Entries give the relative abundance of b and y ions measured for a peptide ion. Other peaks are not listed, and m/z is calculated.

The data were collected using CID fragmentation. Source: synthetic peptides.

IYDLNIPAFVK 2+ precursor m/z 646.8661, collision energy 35
246.181,3 = y2
277.155,16 = b2
392.182,29 = b3
393.250,8 = y3
394.737,1 = y7(2+)
464.287,3 = y4
505.266,12 = b4
561.340,100 = y5
590.324,11 = y10(2+)
619.309,18 = b5
674.424,28 = y6
732.393,39 = b6
788.466,55 = y7
829.445,2 = b7
900.483,2 = b8
901.551,21 = y8
1016.578,85 = y9
1047.551,5 = b9
1146.619,10 = b10
1179.641,5 = y10

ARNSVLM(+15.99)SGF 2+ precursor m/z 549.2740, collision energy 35
166.086,18 = y1
223.108,13 = y2
228.146,4 = b2
310.140,40 = y3
321.190,1 = b6(2+)
342.188,3 = b3
394.708,4 = b7(2+)
429.220,13 = b4
438.224,7 = b8(2+)
457.175,96 = y4
466.735,45 = b9(2+)
513.755,1 = y9(2+)
528.289,83 = b5
570.259,55 = y5
641.373,77 = b6
669.328,4 = y6
756.360,2 = y7
788.408,100 = b7
870.403,7 = y8
875.440,25 = b8
932.462,29 = b9
1026.504,1 = y9

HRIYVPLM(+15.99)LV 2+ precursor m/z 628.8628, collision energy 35
231.170,3 = y2
294.167,3 = b2
335.195,1 = b5(2+)
378.206,5 = y3
383.722,3 = b6(2+)
407.251,2 = b3
440.264,7 = b7(2+)
491.290,1 = y4
513.781,91 = b8(2+)
560.333,1 = y9(2+)
570.315,80 = b4
570.323,80 = b9(2+)
588.343,80 = y5
669.383,100 = b5
687.411,9 = y6
766.436,1 = b6
850.474,1 = y7
879.520,11 = b7
963.558,2 = y8
1026.555,7 = b8
1119.659,1 = y9
1139.639,1 = b9

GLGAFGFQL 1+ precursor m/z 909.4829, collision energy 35
260.160,2 = y2
299.171,2 = b4
407.229,8 = y3
446.240,21 = b5
464.250,10 = y4
503.261,18 = b6
611.319,63 = y5
650.330,52 = b7
682.356,12 = y6
739.377,44 = y7
778.388,100 = b8
852.461,1 = y8

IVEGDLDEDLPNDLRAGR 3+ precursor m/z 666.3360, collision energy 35
213.160,3 = b2
230.143,1 = y4(2+)
232.140,1 = y2
286.685,1 = y5(2+)
303.178,1 = y3
342.202,1 = b3
344.198,1 = y6(2+)
399.224,1 = b4
401.220,1 = y7(2+)
449.746,5 = y8(2+)
459.279,1 = y4
506.288,6 = y9(2+)
514.251,1 = b5
563.802,2 = y10(2+)
572.363,2 = y5
627.335,1 = b6
628.323,3 = y11(2+)
685.837,7 = y12(2+)
687.390,1 = y6
742.362,7 = b7
742.379,7 = y13(2+)
799.892,4 = y14(2+)
801.433,1 = y7
828.403,23 = y15(2+)
847.915,1 = b15(2+)
871.404,1 = b8
883.434,1 = b16(2+)
892.924,100 = y16(2+)
898.485,1 = y8
911.945,1 = b17(2+)
942.458,7 = y17(2+)
986.431,1 = b9
1011.569,1 = y9
1099.515,1 = b10
1126.596,1 = y10
1196.568,1 = b11
1255.639,1 = y11
1310.611,1 = b12
1370.666,1 = y12
1425.638,1 = b13
1483.750,1 = y13
1538.722,1 = b14

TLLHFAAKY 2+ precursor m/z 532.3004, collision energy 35
182.081,10 = y1
215.139,24 = b2
226.629,1 = y4(2+)
233.145,1 = b4(2+)
300.163,1 = y5(2+)
310.176,16 = y2
328.223,6 = b3
342.197,1 = b6(2+)
368.692,16 = y6(2+)
377.716,1 = b7(2+)
381.213,9 = y3
425.235,69 = y7(2+)
441.763,37 = b8(2+)
452.250,14 = y4
465.282,18 = b4
481.777,10 = y8(2+)
599.319,36 = y5
612.350,15 = b5
683.388,22 = b6
736.378,62 = y6
754.425,100 = b7
849.462,46 = y7
882.520,19 = b8
962.546,1 = y8

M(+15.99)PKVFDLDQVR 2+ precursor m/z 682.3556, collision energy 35
245.095,2 = b2
274.187,2 = y2
310.167,1 = b5(2+)
373.190,4 = b3
373.196,4 = y6(2+)
402.246,15 = y3
424.223,1 = b7(2+)
446.730,7 = y7(2+)
472.259,10 = b4
481.736,1 = b8(2+)
496.264,2 = y8(2+)
517.273,6 = y4
545.766,1 = b9(2+)
560.311,100 = y9(2+)
595.300,1 = b10(2+)
608.838,8 = y10(2+)
619.327,4 = b5
630.357,31 = y5
734.354,13 = b6
745.384,12 = y6
847.438,2 = b7
892.452,51 = y7
962.465,10 = b8
991.521,36 = y8
1090.524,1 = b9
1119.616,11 = y9
1189.592,2 = b10
1216.668,2 = y10

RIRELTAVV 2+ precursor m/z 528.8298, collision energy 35
217.155,8 = y2
270.192,4 = b2
278.172,21 = b4(2+)
288.192,2 = y3
334.714,8 = b5(2+)
385.238,22 = b6(2+)
389.239,5 = y4
394.237,6 = y7(2+)
420.756,100 = b7(2+)
426.294,19 = b3
470.290,88 = b8(2+)
502.324,4 = y5
555.336,2 = b4
631.366,1 = y6
668.420,1 = b5
769.468,1 = b6
787.467,4 = y7
840.505,8 = b7
900.551,8 = y8
939.573,2 = b8